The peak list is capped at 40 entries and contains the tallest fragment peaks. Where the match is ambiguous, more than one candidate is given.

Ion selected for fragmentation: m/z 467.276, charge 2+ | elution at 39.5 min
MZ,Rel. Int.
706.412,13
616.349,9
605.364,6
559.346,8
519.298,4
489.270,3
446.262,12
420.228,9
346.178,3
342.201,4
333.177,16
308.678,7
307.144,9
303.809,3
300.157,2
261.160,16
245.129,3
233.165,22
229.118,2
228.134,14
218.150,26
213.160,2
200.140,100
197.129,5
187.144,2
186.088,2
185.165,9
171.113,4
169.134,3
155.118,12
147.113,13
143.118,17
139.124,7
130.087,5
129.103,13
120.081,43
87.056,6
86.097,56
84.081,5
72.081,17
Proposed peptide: (+57.02)-GLFIIDAK 70%
Observed mass: 932.537 Da
Labelled peaks: 147.113 [y1], 218.150 [y2], 333.177 [y3], 446.262 [y4], 559.346 [y5], 706.412 [y6], 228.134 [b2], 129.103 [y1-H2O], 130.087 [y1-NH3], 87.056 [a1], 200.140 [a2], 229.118 [int ID], 233.165 [int LF-CO], 261.160 [int LF], 300.157 [int IDA], 342.201 [int IID], 489.270 [int FIID], 84.081 [K-NH3 immonium], 86.097 [L/I immonium], 120.081 [F immonium]

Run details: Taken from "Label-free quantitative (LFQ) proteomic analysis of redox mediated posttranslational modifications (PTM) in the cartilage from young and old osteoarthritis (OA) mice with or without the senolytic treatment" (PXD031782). Derived from Mus musculus. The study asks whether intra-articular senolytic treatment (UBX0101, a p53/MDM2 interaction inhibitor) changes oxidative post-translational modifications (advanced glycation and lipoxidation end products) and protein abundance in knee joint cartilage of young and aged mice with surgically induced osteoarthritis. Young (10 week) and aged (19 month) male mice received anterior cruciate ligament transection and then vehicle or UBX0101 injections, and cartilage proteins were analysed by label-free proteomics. The sample: strain: C57BL/6; material: knee joint cartilage; health: osteoarthritis (anterior cruciate ligament transection). Protease for the digest: trypsin. The mass spectrometer used for acquisition was Q Exactive HF.